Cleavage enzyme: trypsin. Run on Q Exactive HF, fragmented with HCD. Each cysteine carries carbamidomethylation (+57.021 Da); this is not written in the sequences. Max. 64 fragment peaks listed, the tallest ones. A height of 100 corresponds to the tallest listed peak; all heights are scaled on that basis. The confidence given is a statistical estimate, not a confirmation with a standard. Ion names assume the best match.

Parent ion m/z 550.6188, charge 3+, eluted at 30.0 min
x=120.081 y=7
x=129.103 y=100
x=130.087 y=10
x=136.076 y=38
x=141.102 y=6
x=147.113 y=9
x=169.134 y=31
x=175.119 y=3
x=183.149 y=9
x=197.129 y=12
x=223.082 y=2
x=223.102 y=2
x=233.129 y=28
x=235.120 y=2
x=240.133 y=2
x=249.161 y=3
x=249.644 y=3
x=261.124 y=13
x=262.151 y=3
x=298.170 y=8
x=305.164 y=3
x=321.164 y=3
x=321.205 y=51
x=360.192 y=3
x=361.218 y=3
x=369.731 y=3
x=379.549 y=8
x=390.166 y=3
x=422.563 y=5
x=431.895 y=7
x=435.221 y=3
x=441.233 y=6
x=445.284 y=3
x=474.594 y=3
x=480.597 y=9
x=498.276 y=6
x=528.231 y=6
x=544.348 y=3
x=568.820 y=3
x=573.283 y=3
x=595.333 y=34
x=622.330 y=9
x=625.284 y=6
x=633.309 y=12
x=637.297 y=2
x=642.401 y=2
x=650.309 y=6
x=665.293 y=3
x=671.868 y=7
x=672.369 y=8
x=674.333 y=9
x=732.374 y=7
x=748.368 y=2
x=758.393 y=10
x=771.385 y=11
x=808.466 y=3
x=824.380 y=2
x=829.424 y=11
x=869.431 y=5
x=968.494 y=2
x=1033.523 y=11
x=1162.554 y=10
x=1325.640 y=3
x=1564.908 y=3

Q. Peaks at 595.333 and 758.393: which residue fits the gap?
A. The separation is 163.060, consistent with tyrosine (Y) at residue mass 163.063.

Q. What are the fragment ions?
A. 136.076 -> Y immonium | 595.333 -> y5 | 829.424 -> y7 | 1033.523 -> y9 | 1162.554 -> y10 | 758.393 -> y6 | 298.170 -> y5++ | 120.081 -> F immonium | 498.276 -> y4 | 360.192 -> VPY internal | 1325.640 -> y11 | 390.166 -> PYE internal | 262.151 -> y2 | 249.644 -> y4++ | 361.218 -> y3 | 175.119 -> y1 | 665.293 -> PYEGFA internal | 573.283 -> y10-NH3++

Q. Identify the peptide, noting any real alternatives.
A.
* KVPYEGFAYPHVSR 99%

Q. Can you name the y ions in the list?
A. y1, y2, y3, y4, y5, y6, y7, y9, y10 and y11.

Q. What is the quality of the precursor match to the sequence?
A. The error is -1.0 ppm relative to the theoretical m/z of 550.6193.

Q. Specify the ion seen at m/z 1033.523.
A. The peak at m/z 1033.523 is assigned to y9, which represents the last 9 residues (GFAYPHVSR), charge 1+.

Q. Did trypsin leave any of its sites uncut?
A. Yes, 1; the enzyme did not cut after K1.